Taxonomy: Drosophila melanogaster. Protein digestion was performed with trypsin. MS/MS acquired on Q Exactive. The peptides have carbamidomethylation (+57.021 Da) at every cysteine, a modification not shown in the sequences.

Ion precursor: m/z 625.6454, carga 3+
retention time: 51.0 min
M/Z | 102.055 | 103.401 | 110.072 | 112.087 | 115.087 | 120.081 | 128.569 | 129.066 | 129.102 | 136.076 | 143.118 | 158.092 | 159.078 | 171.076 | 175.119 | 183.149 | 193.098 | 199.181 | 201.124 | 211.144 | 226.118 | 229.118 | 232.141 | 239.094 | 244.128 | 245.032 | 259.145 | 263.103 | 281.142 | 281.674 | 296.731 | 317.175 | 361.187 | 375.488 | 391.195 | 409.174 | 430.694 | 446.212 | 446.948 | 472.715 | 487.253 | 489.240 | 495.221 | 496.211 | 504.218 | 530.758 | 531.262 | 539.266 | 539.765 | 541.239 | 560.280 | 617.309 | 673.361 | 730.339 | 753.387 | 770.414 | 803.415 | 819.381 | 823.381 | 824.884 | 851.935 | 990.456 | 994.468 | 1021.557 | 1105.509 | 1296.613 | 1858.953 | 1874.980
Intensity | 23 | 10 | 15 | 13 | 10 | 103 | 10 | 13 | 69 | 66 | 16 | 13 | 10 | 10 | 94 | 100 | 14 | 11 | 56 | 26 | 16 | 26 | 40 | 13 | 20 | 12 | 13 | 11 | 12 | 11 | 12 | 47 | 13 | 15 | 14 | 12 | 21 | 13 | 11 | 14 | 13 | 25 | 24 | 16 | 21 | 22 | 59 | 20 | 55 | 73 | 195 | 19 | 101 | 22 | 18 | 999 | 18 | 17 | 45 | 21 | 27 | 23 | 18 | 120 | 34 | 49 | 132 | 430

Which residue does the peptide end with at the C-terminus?
It is arginine (R).

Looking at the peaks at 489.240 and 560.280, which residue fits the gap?
Gap of 71.040 observed, consistent with residue mass 71.037 for alanine (A).

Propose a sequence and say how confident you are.
DKKDEQDFVPLAQEGR
Assignment confidence: 0.99

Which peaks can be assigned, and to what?
175.119 [y1], 232.141 [y2], 361.187 [y3], 489.240 [y4], 560.280 [y5], 673.361 [y6], 770.414 [y7], 244.128 [b2], 487.253 [b4], 1105.509 [b9], 158.092 [y1-17], 753.387 [y7-17], 226.118 [b2-18], 495.221 [b8-17(2+)], 183.149 [int PL-28], 211.144 [int PL], 263.103 [int DF], 102.055 [Imm-E], 112.087 [Imm-R-17], 120.081 [Imm-F]

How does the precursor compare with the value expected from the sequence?
Theoretical m/z = 625.6463, thus error = -1.4 ppm.

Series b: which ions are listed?
b2, b4 and b9.

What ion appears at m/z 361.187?
The peak at m/z 361.187 is assigned to y3, which represents the last 3 residues (EGR), charge 1+.